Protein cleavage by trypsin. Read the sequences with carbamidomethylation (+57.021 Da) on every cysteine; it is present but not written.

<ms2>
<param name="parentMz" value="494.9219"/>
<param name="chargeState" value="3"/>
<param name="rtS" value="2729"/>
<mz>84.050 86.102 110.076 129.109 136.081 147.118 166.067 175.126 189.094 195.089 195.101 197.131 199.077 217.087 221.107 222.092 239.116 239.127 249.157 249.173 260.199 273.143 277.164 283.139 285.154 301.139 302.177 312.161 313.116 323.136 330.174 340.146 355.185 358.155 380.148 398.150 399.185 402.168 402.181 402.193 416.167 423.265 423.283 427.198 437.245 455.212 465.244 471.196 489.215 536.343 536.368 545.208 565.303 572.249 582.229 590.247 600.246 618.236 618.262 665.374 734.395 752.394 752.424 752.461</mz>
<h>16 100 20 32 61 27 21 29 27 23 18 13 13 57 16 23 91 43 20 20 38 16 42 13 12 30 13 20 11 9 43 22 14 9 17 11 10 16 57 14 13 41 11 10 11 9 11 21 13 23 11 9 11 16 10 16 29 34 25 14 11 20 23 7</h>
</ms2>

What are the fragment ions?
260.199 = y2, 423.265 = y3, 536.343 = y4, 752.424 = y6, 239.116 = b2, 402.181 = b3, 489.215 = b4, 618.262 = b5, 221.107 = b2-H2O, 471.196 = b4-H2O, 600.246 = b5-H2O, 312.161 = int. SEI-H2O, 330.174 = int. SEI, 380.148 = int. YSE

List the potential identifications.
THYSEISELYLK 0.99

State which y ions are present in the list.
y2, y3, y4 and y6.